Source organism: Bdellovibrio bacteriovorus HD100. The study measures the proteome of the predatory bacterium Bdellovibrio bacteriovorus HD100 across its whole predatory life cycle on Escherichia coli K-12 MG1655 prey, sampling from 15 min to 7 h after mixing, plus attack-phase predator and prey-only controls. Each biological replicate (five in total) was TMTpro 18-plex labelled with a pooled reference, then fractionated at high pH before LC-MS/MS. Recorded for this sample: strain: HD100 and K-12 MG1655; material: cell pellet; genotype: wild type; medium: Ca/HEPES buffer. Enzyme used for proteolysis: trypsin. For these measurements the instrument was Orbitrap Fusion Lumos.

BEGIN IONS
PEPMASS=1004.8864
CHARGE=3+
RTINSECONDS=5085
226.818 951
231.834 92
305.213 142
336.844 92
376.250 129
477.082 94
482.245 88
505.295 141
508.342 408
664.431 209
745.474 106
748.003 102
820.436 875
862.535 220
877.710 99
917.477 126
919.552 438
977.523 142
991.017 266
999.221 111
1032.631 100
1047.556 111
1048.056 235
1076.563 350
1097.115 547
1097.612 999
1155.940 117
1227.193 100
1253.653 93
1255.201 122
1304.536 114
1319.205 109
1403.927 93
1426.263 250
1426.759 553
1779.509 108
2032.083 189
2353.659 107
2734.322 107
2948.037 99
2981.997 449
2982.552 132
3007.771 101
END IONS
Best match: [+304.2071]-AEISDPNRPIGTFMFLGPTGVGK[+304.2071]
Assignment confidence: 0.90
Close rivals: none in contention
PTMs: a TMTpro tag on the N-terminus and a TMTpro tag on K23; Mass error: -0.9 ppm; Matched intensity: 50%; Bonds covered: 8 of 22; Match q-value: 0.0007; Organism: Bdellovibrio bacteriovorus; Measured neutral mass: 3011.637 Da; Order not fixed by the main ion series: I3-D5, P6-F15, P18-T19, G20-V21, G22-K23
Matched peaks: {"305.213": "whole tag", "376.250": "b1+", "505.295": "b2+", "508.342": "y2+", "664.431": "y4+", "820.436": "b5+", "862.535": "y6+", "919.552": "y7+", "991.017": "b15++", "999.221": "p-NH3+++", "1032.631": "y8+", "1047.556": "b16++", "1048.056": "b16++ M+1", "1097.115": "y18++", "1097.612": "y18++ M+1", "1319.205": "y22++"}